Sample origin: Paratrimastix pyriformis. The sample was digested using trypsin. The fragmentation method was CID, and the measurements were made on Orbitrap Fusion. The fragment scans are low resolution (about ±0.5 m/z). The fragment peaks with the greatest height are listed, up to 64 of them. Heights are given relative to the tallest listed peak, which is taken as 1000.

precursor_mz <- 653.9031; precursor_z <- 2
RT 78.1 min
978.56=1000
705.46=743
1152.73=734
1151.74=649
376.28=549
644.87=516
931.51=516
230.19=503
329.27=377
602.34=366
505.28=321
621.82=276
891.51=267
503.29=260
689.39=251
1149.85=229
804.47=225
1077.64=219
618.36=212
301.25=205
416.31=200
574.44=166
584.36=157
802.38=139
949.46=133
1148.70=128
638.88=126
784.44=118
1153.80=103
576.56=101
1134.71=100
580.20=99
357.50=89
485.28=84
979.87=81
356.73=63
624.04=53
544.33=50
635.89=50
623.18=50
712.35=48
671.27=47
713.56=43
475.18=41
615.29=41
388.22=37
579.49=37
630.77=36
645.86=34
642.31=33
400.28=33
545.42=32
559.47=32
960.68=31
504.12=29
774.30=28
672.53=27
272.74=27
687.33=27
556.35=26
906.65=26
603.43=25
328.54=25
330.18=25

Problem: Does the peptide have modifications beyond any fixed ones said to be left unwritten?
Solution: Yes, the peptide bears a TMT 6/10/11-plex tag on the N-terminus and a TMT 6/10/11-plex tag on K8.

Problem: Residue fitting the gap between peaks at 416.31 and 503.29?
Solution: The gap is 86.98, which matches serine (S), residue mass 87.03.

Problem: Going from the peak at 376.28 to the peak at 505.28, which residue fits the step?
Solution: For a gap of 129.00, the match is glutamate (E), with residue mass 129.04.

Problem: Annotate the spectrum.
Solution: [(301.25, "a1"), (329.27, "b1"), (376.28, "y1"), (388.22, "a2"), (416.31, "b2"), (485.28, "b3-H2O"), (503.29, "b3"), (504.12, "b3+i"), (505.28, "y2"), (584.36, "b4-H2O"), (602.34, "b4"), (603.43, "b4+i"), (618.36, "y3"), (644.87, "prec-H2O^2"), (687.33, "y4-H2O"), (689.39, "b5"), (705.46, "y4"), (784.44, "b6-H2O"), (802.38, "b6"), (804.47, "y5"), (891.51, "y6"), (931.51, "b7"), (960.68, "y7-H2O"), (978.56, "y7")]

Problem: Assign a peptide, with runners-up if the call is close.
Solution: (+229.16)-VSSVSIEK(+229.16), probability 0.99